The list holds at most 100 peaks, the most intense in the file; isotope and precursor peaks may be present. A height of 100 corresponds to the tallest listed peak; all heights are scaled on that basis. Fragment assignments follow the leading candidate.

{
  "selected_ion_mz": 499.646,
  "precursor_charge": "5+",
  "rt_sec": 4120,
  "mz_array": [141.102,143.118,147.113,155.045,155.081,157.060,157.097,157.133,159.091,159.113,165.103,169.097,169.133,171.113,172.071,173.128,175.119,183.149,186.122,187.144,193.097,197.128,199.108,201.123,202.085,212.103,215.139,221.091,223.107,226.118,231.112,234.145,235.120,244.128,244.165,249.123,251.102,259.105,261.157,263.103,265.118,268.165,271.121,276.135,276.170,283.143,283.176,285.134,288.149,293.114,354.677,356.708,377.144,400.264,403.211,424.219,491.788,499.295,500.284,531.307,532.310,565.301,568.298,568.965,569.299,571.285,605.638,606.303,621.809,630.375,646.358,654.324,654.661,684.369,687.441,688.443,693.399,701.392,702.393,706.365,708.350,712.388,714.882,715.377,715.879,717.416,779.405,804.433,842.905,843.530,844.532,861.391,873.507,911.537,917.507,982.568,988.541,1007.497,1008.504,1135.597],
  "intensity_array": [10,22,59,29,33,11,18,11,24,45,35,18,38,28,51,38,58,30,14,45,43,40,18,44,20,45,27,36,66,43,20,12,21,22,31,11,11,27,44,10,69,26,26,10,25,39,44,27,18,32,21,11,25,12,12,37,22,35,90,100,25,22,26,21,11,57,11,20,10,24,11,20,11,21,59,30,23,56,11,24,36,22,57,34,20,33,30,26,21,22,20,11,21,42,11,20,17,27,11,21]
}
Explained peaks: 147.113 -> y1; 261.157 -> y2; 424.219 -> y3; 571.285 -> y4; 708.350 -> y5; 354.677 -> y5++; 1007.497 -> y8; 1135.597 -> y9; 568.298 -> y9++; 842.905 -> y13++; 171.113 -> b2; 244.128 -> y2-NH3; 143.118 -> a2; 1008.504 -> y8 M+1
Candidate: IGNSYFKEEQYKDAIHFYNK (confidence 0.99)
Matched intensity: 15% | Source protein: Stress-induced-phosphoprotein 1 (STIP1, F7E1X2) | Residues: 306-325 | Taxon: Equus caballus | Neutral mass: 2493.194 Da | Order not fixed by the main ion series: I1-G2, N3-K7, E8-Y11, D13-I15

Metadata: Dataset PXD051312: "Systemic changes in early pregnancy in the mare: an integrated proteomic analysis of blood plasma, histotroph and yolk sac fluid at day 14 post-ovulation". Source organism: Equus caballus. Proteins were proteolysed with trypsin. Which fragmentation method? HCD.